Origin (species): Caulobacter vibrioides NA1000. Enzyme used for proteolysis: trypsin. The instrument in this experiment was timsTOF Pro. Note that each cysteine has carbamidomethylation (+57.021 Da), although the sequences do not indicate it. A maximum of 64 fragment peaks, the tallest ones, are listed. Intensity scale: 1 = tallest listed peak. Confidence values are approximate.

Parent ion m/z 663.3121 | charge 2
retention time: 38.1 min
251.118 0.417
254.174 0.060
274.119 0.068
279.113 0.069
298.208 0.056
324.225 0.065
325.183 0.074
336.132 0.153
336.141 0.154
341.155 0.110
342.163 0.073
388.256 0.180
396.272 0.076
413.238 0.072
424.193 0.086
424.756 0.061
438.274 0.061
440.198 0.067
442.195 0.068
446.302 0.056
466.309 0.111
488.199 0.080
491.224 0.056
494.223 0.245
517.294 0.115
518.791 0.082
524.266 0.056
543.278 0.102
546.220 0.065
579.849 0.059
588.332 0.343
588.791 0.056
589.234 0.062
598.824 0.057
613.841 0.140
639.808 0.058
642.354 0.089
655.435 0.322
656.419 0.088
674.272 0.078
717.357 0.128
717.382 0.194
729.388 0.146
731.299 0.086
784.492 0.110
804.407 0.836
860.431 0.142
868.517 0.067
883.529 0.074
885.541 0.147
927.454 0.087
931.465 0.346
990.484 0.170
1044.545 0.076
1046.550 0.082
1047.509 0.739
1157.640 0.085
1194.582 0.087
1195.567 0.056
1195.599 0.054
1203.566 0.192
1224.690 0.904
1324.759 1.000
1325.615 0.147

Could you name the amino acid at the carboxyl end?
The residue is lysine (K).

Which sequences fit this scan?
MFGWSEAEAIGK
Confidence in the match: 0.99
Runners-up: none

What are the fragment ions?
| m/z | ion |
|---|---|
| 388.26 | y4 |
| 517.29 | y5 +E |
| 588.33 | y6 +A |
| 717.38 | y7 +E |
| 804.41 | y8 +S |
| 990.48 | y9 +W |
| 1047.51 | y10 +G |
| 524.27 | y10 2+ |
| 1194.58 | y11 +F |
| 279.11 | b2 +MF |
| 336.14 | b3 +G |
| 588.79 | y11-H2O 2+ |
| 251.12 | a2 |
| 1325.62 | prec |
Further peaks fit a co-eluting peptide: APIIAMSADALPR (2+), giving y6 642.35, y7 729.39, y8 860.43, y9 931.47, y10 1044.55, y11 1157.64